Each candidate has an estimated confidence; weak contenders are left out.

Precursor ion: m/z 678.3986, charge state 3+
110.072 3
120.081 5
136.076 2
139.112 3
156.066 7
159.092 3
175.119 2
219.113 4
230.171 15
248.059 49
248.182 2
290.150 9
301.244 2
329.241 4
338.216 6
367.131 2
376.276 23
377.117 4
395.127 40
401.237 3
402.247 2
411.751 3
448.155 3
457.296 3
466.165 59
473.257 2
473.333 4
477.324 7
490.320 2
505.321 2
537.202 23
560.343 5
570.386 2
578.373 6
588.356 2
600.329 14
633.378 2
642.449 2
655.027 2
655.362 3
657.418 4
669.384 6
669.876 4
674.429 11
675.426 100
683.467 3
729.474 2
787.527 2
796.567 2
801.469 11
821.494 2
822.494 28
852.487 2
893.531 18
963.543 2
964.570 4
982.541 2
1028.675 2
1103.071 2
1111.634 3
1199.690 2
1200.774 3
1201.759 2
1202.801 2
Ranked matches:
  (tmt)-IISVSSM(ox)LGVPAQEK(tmt): 0.90
Mods: a TMT 6/10/11-plex tag on the N-terminus, oxidation on M7 and a TMT 6/10/11-plex tag on K15
Theoretical neutral mass: 2032.1644 Da
Matched intensity: 11%
Protein's organism: Rattus norvegicus
Precursor neutral mass: 2032.174 Da
Order taken from the database: I1-V4, S6-M7, L8-V10, P11-A12
Fragment assignments:
376.276: y1
505.321: y2
633.378: y3
801.469: y5
401.237: y5(2+)
642.449: b4
729.474: b5
963.543: b7
230.171: tag ion
Apparently also in the isolation window: (tmt)-VQLILANK(tmt), 2+, precursor 678.96. Ions: b2 457.296, y2 490.320, b3 570.386, b4 683.467, y5 787.527, y7 1028.675

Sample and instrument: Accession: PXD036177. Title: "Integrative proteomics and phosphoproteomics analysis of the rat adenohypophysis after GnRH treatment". The sample was taken from Rattus norvegicus. Recorded for this sample: material: adenohypophysis; multiplexed conditions: negative control and GnRH (gonadorelin) treated. The proteins underwent trypsin digestion. The peptide ions were fragmented by HCD; the mass spectrometer was Q Exactive HF.